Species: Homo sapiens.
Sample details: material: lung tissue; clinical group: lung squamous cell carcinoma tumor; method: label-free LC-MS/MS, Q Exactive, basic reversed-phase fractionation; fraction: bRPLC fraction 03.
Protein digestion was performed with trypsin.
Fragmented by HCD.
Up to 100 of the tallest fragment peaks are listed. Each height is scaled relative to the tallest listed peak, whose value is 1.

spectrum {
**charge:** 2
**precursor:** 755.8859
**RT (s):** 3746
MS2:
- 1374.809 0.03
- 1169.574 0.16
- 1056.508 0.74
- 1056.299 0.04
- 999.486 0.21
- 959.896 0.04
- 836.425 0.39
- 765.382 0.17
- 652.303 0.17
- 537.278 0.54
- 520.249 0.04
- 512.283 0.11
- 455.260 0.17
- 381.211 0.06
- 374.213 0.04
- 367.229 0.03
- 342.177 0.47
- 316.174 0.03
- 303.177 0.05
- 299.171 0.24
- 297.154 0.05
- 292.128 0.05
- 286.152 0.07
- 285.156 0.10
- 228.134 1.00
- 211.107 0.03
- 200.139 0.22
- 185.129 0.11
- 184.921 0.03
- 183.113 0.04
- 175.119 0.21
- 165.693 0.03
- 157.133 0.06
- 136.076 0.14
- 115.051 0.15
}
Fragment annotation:
  175.119 y1 +R
  303.177 y2 +Q
  374.213 y3 +A
  537.278 y4 +Y
  652.303 y5 +D
  765.382 y6 +L
  836.425 y7 +A
  999.486 y8 +Y
  1056.508 y9 +G
  115.051 b1 +(+43.01)-A
  228.134 b2 +L
  342.177 b3 +N
  455.260 b4 +L
  512.283 b5 +G
  286.152 y2-NH3
  520.249 y4-NH3
  200.139 a2
  157.133 int(AL-CO)
  185.129 int(AL)
  285.156 int(NLG)
  292.128 int(GYA)
  136.076 imm. Y
Match: (+43.01)-ALNLGYALDYAQR - confident
Elemental formula: C67H103N19O21; Theoretical neutral mass: 1509.7576 Da; Bond coverage: 12 of 12; Taxon: Homo sapiens